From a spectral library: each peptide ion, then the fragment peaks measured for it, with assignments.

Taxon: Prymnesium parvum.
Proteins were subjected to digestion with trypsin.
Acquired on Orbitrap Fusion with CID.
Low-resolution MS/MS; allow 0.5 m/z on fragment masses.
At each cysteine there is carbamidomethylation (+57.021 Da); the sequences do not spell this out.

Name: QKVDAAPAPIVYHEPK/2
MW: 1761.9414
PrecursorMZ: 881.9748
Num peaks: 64
311.1 3
338.2 3 b3-H2O
339.4 3
382.4 3
431.1 3
453.3 3 b4-H2O
454.2 6 b4-NH3
479.2 3
524.2 3 b5-H2O
539.4 8
549.2 4
568.3 2
575.4 3
578.3 4
595.2 5
595.5 11 b6-H2O
595.9 2
596.3 14 b6-NH3
596.6 3
597.4 3
613.3 4 b6
666.3 30
673.4 2 y5
677.5 2
684.1 2
751.5 3
772.5 2 y6
791.4 2
818.5 18
828.8 3
834.1 2
838.5 3
843.6 2
846.2 2
864.2 9
864.6 13
864.9 7
865.4 8
873.0 39 parent-H2O²⁺
873.5 100
874.0 48
874.9 2
875.2 2
978.5 3
982.5 8 y8
983.4 4 y8 isotope
1150.3 6
1150.7 45 y10
1151.3 4
1151.7 22
1221.7 10 y11
1222.2 3
1222.8 8
1292.7 12 y12
1293.3 5
1293.7 4
1407.7 3 y13
1408.8 3 y13 isotope
1502.7 6 b14-NH3
1503.2 2
1506.7 3 y14
1507.1 2
1507.8 4
1519.7 2 b14
ID confidence: secure, 99%